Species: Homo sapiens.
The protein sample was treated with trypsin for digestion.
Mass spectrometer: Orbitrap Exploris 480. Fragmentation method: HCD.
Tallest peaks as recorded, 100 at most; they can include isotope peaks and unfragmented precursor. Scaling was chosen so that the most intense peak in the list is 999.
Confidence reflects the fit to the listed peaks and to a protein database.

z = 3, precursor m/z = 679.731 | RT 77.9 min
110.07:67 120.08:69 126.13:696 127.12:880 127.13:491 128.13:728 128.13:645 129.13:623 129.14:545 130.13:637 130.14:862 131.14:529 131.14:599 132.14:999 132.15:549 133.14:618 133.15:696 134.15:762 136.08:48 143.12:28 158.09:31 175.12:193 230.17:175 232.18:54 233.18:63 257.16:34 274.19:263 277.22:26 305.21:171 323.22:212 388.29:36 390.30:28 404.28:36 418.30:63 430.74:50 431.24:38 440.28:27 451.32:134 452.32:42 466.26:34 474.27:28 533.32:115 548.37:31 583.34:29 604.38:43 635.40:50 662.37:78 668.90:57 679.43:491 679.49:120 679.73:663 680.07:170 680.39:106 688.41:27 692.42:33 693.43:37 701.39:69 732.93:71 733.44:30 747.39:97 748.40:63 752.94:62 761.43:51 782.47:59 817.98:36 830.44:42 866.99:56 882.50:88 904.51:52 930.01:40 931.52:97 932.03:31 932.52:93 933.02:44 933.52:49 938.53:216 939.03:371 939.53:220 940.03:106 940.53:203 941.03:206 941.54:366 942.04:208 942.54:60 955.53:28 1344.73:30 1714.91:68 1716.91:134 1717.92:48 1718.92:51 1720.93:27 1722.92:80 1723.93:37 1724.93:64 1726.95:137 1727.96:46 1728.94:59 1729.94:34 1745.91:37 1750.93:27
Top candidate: [+304.2071]-LDEVK[+304.2071]E[+14.0157]QVAEVR 80%
Observed mass: 2036.171 Da
Fragment assignments: 126.13 reporter, 127.12 reporter, 127.13 reporter, 128.13 reporter, 128.13 reporter, 129.13 reporter, 129.14 reporter, 130.13 reporter, 130.14 reporter, 131.14 reporter, 131.14 reporter, 132.14 reporter, 132.15 reporter, 133.14 reporter, 133.15 reporter, 134.15 reporter, 158.09 y1-17, 175.12 y1, 257.16 y2-17, 274.19 y2, 305.21 whole tag, 390.30 a1, 418.30 b1, 474.27 y4, 533.32 b2, 662.37 b3, 668.90 b6^2, 679.73 precursor^3, 680.07 precursor^3 M+1, 680.39 precursor^3 M+2, 688.41 y9^2, 701.39 y6, 732.93 b7^2, 733.44 a4, 752.94 y10^2, 761.43 b4, 782.47 b8^2, 817.98 b9^2, 882.50 b10^2, 932.03 b11^2